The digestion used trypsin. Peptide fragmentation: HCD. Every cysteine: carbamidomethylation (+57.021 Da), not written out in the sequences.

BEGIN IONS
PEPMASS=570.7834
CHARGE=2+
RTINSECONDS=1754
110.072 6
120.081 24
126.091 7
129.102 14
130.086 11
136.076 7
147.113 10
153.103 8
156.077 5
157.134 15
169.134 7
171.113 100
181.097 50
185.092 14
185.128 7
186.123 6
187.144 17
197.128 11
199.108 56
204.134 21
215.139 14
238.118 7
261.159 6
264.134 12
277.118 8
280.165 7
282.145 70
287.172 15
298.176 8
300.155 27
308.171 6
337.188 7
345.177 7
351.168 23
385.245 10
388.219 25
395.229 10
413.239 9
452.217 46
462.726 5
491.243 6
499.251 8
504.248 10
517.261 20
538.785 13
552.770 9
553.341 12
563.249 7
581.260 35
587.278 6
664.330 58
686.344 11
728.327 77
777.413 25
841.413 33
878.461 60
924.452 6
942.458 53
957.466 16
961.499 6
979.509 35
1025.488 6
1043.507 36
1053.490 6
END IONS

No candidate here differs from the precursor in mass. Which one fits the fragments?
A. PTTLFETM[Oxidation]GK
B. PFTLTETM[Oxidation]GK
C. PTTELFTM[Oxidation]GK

Option A: PTTLFETM[Oxidation]GK. b and y ions matched to peaks: 12 for A, 6 for B and 9 for C.

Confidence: almost certain
Ion assignments:
171.113 → a2
728.327 → y6
282.145 → b3-H2O
878.461 → y8-CH4SO
664.330 → y6-CH4SO
199.108 → b2
942.458 → y8
181.097 → b2-H2O
452.217 → y4
1043.507 → y9
979.509 → y9-CH4SO
581.260 → y5
841.413 → y7
300.155 → b3
388.219 → y4-CH4SO
777.413 → y7-CH4SO
120.081 → immonium F
351.168 → y3
204.134 → y2
517.261 → y5-CH4SO
187.144 → internal TL-CO
287.172 → y3-CH4SO
129.102 → y1-H2O
215.139 → internal TL
538.785 → prec-CH4SO++
197.128 → internal TL-H2O
130.086 → y1-NH3
385.245 → a4
147.113 → y1
395.229 → b4-H2O
413.239 → b4
277.118 → internal FE
563.249 → y5-H2O
186.123 → y2-H2O
261.159 → internal LF
924.452 → y8-H2O
1025.488 → y9-H2O
462.726 → y8-H2O++